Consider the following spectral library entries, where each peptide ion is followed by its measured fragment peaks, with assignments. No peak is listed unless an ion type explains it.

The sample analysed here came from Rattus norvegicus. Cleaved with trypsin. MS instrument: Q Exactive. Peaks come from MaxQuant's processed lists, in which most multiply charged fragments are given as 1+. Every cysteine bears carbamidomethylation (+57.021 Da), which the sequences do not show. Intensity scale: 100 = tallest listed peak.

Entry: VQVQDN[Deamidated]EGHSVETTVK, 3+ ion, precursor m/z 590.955
129.102/34.9 <y1-H2O>
130.086/27.3 <y1-NH3>
147.112/39.5 <y1>
200.139/19.4 <a2>
211.107/50.7 <b2-NH3>
228.134/100.0 <b2>
246.180/16.5 <y2>
448.276/17.0 <y4>
450.740/10.0 <y8++>
479.252/8.6 <y9++>
577.321/12.0 <y5>
658.801/14.6 <y12++>
676.394/11.6 <y6>
713.824/11.9 <y13-H2O++>
763.419/44.7 <y7>
772.367/8.7 <y14++>
900.478/8.2 <y8>
957.496/24.3 <y9>
1068.532/9.6 <y10-H2O>
1086.536/41.8 <y10>
1201.570/38.7 <y11>
1316.586/15.9 <y12>
1427.622/43.8 <y13-NH3>
1653.767/10.2 <y15-H2O>
Certainty: firm

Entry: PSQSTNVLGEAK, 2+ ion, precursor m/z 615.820
86.097/51.2 <L/I immonium>
101.071/90.5 <Q immonium>
102.055/18.1 <E immonium>
129.102/63.5 <y1-H2O>
130.086/39.2 <y1-NH3>
147.112/63.1 <y1>
157.097/61.5 <a2>
185.091/61.1 <b2>
198.087/21.5 <internal SQ-H2O>
201.122/13.1 <y2-NH3>
216.097/33.8 <internal SQ>
218.149/85.0 <y2>
295.139/35.2 <b3-H2O>
313.148/24.2 <b3>
329.179/15.7 <y3-H2O>
371.193/14.5 <internal LGEA>
382.171/14.1 <b4-H2O>
400.184/16.2 <b4>
402.198/23.2 <internal STNV>
404.212/66.9 <y4>
517.299/100.0 <y5>
730.410/17.0 <y7>
831.456/40.5 <y8>
918.487/85.9 <y9>
1133.575/63.2 <y11>
Certainty: firm